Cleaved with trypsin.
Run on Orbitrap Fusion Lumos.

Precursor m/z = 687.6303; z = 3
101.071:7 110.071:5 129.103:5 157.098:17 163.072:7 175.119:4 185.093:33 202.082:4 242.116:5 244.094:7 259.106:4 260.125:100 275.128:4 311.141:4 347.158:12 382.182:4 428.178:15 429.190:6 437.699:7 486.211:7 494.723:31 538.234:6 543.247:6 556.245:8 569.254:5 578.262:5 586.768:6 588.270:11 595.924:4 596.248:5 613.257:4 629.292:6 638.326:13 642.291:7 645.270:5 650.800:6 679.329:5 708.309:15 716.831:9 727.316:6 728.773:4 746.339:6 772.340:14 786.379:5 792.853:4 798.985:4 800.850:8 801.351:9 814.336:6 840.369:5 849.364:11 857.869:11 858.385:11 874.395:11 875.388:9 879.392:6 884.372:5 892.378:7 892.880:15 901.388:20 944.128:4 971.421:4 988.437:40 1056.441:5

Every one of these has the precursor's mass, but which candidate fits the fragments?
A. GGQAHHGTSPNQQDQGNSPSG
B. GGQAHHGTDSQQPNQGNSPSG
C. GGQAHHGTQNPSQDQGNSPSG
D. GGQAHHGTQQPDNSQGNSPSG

C. Series b and y, matched ions: 12 for A, 10 for B, 17 for C and 12 for D.

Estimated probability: 99%
Peak labels: 163.072 = y2, 260.125 = y3, 347.158 = y4, 588.270 = b6, 746.339 = b8, 874.395 = b9, 437.699 = b9++, 988.437 = b10, 494.723 = b10++, 543.247 = b11++, 586.768 = b12++, 650.800 = b13++, 708.309 = b14++, 772.340 = b15++, 800.850 = b16++, 857.869 = b17++, 901.388 = b18++, 242.116 = y3-H2O, 1056.441 = y11-NH3, 429.190 = b9-NH3++, 971.421 = b10-NH3, 486.211 = b10-NH3++, 642.291 = b13-NH3++, 849.364 = b17-NH3++, 892.378 = b18-H2O++, 892.880 = b18-NH3++, 157.098 = int(PS-CO), 185.093 = int(PS), 202.082 = int(NS), 244.094 = int(QD), 259.106 = int(GNS), 275.128 = int(HH), 428.178 = int(PSQD), 613.257 = int(PSQDQG), 101.071 = Imm-Q, 110.071 = Imm-H, 801.351 = b16++ isotope